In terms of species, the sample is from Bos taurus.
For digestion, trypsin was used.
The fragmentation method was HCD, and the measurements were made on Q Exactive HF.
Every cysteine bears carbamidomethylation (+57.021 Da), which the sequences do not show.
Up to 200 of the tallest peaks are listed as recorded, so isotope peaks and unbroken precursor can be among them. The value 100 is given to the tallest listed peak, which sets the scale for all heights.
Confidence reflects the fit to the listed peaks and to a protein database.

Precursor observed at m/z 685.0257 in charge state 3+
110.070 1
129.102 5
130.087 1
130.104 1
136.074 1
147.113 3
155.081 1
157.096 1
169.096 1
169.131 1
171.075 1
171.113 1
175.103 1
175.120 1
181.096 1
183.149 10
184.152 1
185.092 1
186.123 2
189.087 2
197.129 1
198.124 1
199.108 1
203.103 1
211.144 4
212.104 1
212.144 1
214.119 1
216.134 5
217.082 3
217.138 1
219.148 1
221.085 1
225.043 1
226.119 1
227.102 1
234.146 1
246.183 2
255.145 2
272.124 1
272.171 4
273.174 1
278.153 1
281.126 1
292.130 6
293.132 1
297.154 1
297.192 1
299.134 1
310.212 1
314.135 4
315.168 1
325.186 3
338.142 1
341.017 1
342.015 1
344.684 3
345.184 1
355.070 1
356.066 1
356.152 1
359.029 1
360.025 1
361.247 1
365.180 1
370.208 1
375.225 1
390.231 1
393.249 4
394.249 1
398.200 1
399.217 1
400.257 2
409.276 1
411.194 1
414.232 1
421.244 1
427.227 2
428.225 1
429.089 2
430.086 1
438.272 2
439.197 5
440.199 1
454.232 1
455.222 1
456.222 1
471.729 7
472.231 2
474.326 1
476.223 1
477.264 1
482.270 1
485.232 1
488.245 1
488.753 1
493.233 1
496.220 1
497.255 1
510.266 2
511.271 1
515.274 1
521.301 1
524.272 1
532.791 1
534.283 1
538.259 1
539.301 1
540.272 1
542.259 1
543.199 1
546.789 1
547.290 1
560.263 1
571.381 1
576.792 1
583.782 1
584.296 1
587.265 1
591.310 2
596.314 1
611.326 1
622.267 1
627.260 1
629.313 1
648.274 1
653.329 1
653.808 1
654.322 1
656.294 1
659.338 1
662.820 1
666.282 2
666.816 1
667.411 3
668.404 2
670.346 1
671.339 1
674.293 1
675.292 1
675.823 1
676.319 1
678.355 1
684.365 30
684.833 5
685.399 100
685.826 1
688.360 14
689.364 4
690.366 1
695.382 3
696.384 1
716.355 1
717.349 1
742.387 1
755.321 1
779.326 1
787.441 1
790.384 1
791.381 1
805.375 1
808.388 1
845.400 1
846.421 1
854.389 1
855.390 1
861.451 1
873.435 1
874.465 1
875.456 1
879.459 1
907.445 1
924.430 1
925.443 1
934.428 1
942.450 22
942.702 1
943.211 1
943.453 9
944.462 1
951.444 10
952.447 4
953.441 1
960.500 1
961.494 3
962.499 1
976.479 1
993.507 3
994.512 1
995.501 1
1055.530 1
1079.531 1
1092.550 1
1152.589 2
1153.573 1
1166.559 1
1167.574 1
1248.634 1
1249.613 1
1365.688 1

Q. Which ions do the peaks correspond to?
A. y1 +K = 147.11, y2 +S = 234.15, y4 +GV = 390.23, y5 +S = 477.26, y6 +G = 534.28, y7 +G = 591.31, y8 +P = 688.36, y8++ = 344.68, y9 +V = 787.44, y10 +S = 874.47, y11 +S = 961.49, b2 +GK = 186.12, b5 +PQA = 482.27, b6 +N = 596.31, b7 +V = 695.38, b9 +PS = 879.46, b10 +N = 993.51, b10++ = 497.26, b11++ +V = 546.79, b14 +SSV = 1365.69, y1-H2O = 129.10, y1-NH3 = 130.09, y2-H2O = 216.13, y8-H2O = 670.35, y8-NH3 = 671.34, b2-NH3 = 169.10, b7-NH3 = 678.36, b9-H2O = 861.45, b10-NH3 = 976.48, b10-H2O++ = 488.25, b10-NH3++ = 488.75, b13-H2O = 1248.63, b13-NH3 = 1249.61, internal PGG = 212.10, internal PSN-H2O = 281.13, internal PQA = 297.15, internal PSN = 299.13, internal NVPS = 398.20, internal PGGSGV = 455.22, internal PSNVS = 485.23, internal PQANV = 510.27, y1-H2O iso1 = 130.10, y2-H2O iso1 = 217.14, y8++ iso1 = 345.18, internal PGGSGV iso1 = 456.22, internal PQANV iso1 = 511.27, b11++ iso1 = 547.29, y8 iso1 = 689.36, y8 iso2 = 690.37, b7 iso1 = 696.38, y11 iso1 = 962.50, b10 iso1 = 994.51

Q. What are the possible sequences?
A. GKPQANVPSNVSSVPGGSGVSK (0.99)
Probable second peptide in the scan: SEPIPESNDGPVK (2+), giving b2 = 217.08, y2 = 246.18, b3 = 314.14, y4 = 400.26, b5 = 524.27, y7 = 716.36, y8 = 845.40, b8 = 854.39, y9 = 942.45, y10 = 1055.53, y11 = 1152.59